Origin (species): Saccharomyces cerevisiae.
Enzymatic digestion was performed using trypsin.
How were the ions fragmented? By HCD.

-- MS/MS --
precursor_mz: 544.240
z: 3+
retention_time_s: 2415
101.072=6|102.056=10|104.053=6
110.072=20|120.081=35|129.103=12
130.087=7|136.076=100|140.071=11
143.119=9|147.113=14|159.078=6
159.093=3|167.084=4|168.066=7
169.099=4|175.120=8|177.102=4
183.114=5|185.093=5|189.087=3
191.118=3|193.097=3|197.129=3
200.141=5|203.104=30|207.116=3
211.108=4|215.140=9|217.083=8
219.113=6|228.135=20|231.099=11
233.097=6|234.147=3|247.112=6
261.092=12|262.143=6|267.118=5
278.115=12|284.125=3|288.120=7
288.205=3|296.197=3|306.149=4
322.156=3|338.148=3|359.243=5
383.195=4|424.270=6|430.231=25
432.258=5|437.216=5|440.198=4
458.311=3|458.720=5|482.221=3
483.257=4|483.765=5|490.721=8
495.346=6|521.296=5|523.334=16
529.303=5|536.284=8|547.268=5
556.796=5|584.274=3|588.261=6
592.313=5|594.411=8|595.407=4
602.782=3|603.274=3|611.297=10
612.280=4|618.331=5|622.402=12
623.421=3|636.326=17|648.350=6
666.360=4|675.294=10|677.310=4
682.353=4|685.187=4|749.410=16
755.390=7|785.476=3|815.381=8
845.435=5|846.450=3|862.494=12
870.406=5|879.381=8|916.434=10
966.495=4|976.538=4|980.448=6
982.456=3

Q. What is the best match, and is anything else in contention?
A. GGYMELTGFSHEM(ox)R, 0.99

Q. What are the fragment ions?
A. {"imm. Y": 136.08, "imm. F": 120.08, "imm. H": 110.07, "b3": 278.12, "y5-64": 611.30, "y5": 675.29, "imm. E": 102.06, "y8-64": 916.43, "y1": 175.12, "y7-64": 815.38, "y8^2": 490.72, "y7": 879.38, "imm. M": 104.05, "y4": 588.26, "y8": 980.45, "y8-64^2": 458.72, "y9^2": 547.27, "y5-64^2": 306.15, "y11^2": 677.31, "y7^2": 440.20, "y10-18^2": 602.78, "y10-17^2": 603.27, "y2": 322.16, "y5^2": 338.15}

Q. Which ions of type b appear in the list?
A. b3.

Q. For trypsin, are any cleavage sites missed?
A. The peptide contains none.

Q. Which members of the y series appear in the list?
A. y1, y2, y4, y5, y7, y8, y9 and y11.

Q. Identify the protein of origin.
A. Alanine aminotransferase, mitochondrial (ALT1, P52893), residues 422 to 435.